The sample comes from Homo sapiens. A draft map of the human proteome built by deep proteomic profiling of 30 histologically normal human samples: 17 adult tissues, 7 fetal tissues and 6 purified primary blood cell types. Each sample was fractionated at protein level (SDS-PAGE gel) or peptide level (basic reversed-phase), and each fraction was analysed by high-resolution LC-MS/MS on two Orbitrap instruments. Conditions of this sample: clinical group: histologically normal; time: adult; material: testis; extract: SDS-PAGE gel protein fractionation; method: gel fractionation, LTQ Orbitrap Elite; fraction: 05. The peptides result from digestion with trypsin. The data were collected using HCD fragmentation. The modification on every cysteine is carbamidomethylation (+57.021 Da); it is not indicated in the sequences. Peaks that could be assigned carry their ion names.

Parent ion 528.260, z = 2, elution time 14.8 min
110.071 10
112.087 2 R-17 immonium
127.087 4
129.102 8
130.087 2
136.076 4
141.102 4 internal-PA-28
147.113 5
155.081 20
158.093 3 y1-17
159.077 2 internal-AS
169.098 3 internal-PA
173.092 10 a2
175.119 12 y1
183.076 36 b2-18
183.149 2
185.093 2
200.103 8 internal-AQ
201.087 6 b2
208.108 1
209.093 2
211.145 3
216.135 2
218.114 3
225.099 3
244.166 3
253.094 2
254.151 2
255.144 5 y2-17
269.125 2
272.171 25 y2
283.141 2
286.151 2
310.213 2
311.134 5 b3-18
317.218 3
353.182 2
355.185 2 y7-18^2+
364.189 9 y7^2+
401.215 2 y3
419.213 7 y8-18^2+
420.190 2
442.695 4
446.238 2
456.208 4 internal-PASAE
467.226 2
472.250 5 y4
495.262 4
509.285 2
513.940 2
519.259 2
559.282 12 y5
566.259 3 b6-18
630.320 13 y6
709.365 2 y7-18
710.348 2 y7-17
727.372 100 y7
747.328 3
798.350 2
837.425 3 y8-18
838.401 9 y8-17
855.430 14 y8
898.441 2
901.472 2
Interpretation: [Acetyl]-SAQPASAEPR
P(correct): 0.99
Modified residues: acetylation on the N-terminus; Explained intensity: 72%; Protein match: Talin-1 (TLN1, Q9Y490); Location: 625-634; Species: Homo sapiens; Order not fixed by the main ion series: S1-A2